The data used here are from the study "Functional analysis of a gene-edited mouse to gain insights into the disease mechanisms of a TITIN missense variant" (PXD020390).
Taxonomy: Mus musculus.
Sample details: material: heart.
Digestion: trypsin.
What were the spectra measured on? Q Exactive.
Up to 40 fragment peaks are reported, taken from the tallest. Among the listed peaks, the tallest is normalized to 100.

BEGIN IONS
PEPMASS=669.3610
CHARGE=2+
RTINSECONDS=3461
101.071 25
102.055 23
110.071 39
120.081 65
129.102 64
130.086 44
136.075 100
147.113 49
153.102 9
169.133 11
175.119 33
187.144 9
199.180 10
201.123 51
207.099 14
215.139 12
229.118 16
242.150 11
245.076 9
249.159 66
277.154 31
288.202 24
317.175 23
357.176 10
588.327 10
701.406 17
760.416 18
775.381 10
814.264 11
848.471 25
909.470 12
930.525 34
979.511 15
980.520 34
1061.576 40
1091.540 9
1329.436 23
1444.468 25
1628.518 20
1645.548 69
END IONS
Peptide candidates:
* YLMGLNSADLLK: 85%
* none of these: 15%
Precursor mass error: +1.0 ppm
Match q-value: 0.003
Peak assignments:
* 129.102 = y1-H2O
* 130.086 = y1-NH3
* 136.075 = imm(Y)
* 147.113 = y1
* 249.159 = a2
* 277.154 = b2
* 760.416 = y7
* 930.525 = y9
* 1061.576 = y10